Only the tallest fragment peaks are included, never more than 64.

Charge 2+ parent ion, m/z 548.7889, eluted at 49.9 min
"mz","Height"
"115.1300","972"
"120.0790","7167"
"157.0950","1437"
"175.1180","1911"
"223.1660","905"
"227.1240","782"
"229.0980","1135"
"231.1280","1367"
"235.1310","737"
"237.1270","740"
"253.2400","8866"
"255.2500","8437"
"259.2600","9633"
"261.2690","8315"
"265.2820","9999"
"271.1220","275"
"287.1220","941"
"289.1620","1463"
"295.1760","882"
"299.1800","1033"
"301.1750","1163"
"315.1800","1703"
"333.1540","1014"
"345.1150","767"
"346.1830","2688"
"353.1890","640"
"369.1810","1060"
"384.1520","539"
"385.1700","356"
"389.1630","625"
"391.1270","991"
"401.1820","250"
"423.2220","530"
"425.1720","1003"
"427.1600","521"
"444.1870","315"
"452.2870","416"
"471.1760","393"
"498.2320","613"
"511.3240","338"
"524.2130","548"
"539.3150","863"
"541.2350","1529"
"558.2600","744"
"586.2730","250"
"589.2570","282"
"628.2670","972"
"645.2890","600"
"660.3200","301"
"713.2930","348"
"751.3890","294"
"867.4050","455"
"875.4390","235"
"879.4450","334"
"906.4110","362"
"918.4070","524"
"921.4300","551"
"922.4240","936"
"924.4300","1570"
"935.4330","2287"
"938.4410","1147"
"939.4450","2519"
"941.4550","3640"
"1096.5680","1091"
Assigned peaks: 175.1180 is y_1, 289.1620 is y_2, 346.1830 is y_3, 558.2600 is y_5, 645.2890 is y_6, 452.2870 is b_1, 539.3150 is b_2, 751.3890 is b_4, 444.1870 is y_4-NH3, 541.2350 is y_5-NH3, 271.1220 is y_5-NH3++, 628.2670 is y_6-NH3, 511.3240 is a_2, 1096.5680 is p, 120.0790 is imm F
Best candidate: (+304.21)-FSPDGNR
Confidence: very likely
Close rivals: nothing close
Formula: C41[13C]7H74N12[15N]2O15
Precursor error: -0.1 ppm
Share of listed intensity explained: 20%
Backbone bonds with an ion: 5 of 6

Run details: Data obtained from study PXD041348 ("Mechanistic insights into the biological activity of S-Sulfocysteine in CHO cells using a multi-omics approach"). Source species: Cricetulus griseus. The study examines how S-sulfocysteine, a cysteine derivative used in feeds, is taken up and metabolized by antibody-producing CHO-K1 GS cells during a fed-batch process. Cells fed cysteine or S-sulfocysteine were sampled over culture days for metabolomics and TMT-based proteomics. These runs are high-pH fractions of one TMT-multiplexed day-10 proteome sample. Conditions of this sample: run type: fraction series; strain: CHO-K1 GS; material: cells; extract: tryptic peptides, high pH reversed-phase fraction; fraction: fraction 2. The protein sample was treated with trypsin for digestion. The peptides were measured on timsTOF Pro.